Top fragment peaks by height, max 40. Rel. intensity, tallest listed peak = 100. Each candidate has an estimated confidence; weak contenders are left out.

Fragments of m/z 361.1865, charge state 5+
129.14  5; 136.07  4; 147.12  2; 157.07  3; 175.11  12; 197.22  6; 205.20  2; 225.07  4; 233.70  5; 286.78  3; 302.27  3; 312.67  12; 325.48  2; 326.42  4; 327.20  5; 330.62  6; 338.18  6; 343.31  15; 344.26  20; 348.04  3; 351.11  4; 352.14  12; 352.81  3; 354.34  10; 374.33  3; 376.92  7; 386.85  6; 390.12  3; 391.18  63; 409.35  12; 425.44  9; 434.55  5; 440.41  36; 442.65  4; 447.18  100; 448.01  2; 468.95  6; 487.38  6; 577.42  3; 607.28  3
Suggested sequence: QIGGKPKEDYNYPHR - 99%
Intensity explained: 32%; Cleavages seen: 4 of 14; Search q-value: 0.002; Neutral mass: 1800.896 Da
Fragment matches:
| m/z | ion |
|---|---|
| 391.18 | y3-18 |
| 440.41 | y10(3+) |
| 175.11 | y1 |
| 409.35 | y3 |
| 425.44 | y6(2+) |
| 136.07 | Imm-Y |

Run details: The sample analysed here came from Magallana gigas. Conditions of this sample: material: gill mitochondria. Digestion: trypsin. Ions fragmented via CID. Fragment m/z values are accurate only to about 0.5.